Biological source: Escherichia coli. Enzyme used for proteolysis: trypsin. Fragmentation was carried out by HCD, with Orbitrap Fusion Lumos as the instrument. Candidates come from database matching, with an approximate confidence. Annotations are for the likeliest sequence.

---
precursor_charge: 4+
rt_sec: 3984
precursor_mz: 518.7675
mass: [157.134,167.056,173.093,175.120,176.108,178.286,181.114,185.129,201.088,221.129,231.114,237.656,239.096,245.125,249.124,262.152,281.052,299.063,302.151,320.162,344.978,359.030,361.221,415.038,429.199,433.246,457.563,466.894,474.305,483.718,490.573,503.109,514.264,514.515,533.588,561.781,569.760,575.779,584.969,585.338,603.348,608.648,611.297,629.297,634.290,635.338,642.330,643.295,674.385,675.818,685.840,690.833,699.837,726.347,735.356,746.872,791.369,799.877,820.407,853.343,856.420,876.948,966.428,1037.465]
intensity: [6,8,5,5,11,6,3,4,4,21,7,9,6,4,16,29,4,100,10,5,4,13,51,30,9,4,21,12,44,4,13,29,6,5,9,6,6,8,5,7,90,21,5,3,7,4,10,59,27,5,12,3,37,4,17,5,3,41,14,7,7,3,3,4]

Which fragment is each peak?
175.120 is y1 +R; 262.152 is y2 +S; 361.221 is y3 +V; 181.114 is y3++; 474.305 is y4 +L; 237.656 is y4++; 603.348 is y5 +E; 674.385 is y6 +A; 746.872 is y13++; 820.407 is y14++ +F; 876.948 is y15++ +L; 584.969 is y15+++; 608.648 is y16+++ +A; 642.330 is y17+++ +T; 249.124 is b2 +FT; 320.162 is b3 +A; 433.246 is b4 +L; 643.295 is b11++; 429.199 is b11+++; 699.837 is b12++ +I; 466.894 is b12+++; 735.356 is b13++ +A; 490.573 is b13+++; 799.877 is b14++ +E; 533.588 is b14+++; 856.420 is b15++ +L; 245.125 is y2-NH3; 585.338 is y5-H2O; 231.114 is b2-H2O; 302.151 is b3-H2O; 634.290 is b11-H2O++; 690.833 is b12-H2O++; 726.347 is b13-H2O++; 791.369 is b14-NH3++; 221.129 is a2; 514.264 is parent-H2O++++; 514.515 is parent-NH3++++; 157.134 is internal-AL-CO; 173.093 is internal-TA; 185.129 is internal-AL; 201.088 is internal-AE

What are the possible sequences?
FTALFDAHHMNIAELVSR, probability 99%

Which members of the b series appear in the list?
b2, b3, b4, b11, b12, b13, b14 and b15.

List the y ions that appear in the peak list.
y1, y2, y3, y4, y5, y6, y13, y14, y15, y16 and y17.